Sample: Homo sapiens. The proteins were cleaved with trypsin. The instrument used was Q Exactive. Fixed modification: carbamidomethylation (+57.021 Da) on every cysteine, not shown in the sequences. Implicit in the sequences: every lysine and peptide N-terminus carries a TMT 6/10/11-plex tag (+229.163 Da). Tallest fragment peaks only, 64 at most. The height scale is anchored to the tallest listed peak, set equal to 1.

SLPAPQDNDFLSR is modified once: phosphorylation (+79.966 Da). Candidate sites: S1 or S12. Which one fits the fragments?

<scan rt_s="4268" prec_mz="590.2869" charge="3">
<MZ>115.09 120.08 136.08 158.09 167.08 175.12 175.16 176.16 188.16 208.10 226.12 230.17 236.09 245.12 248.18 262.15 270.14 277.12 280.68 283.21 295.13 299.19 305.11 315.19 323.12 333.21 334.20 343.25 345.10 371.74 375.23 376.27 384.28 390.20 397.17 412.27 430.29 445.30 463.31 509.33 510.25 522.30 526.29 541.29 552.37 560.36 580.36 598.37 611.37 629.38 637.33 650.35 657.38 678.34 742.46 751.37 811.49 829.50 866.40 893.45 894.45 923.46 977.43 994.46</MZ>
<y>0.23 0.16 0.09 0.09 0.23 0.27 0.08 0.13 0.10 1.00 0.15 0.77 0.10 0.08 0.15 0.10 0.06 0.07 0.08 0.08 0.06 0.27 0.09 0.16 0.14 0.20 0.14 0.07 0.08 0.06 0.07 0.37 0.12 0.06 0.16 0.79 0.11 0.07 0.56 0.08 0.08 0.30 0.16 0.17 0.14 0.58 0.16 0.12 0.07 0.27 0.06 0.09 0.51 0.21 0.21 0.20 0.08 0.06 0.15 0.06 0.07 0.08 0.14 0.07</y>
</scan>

The modified residue is S1: S(+79.97)LPAPQDNDFLSR. Agreement with y4 at 522.30, b4 at 678.34 and y6 at 751.37 is found for S1 but not for S12.

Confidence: 99%
Annotated peaks: 120.08 imm(F), 158.09 y1-17, 175.12 y1, 230.17 intact tag, 245.12 y2-17, 262.15 y2, 345.10 DND internal, 375.23 y3, 397.17 b1, 412.27 b2-98, 509.33 b3-98, 510.25 b2, 522.30 y4, 580.36 b4-98, 637.33 y5, 650.35 a4, 678.34 b4, 751.37 y6, 866.40 y7, 977.43 y8-17, 994.46 y8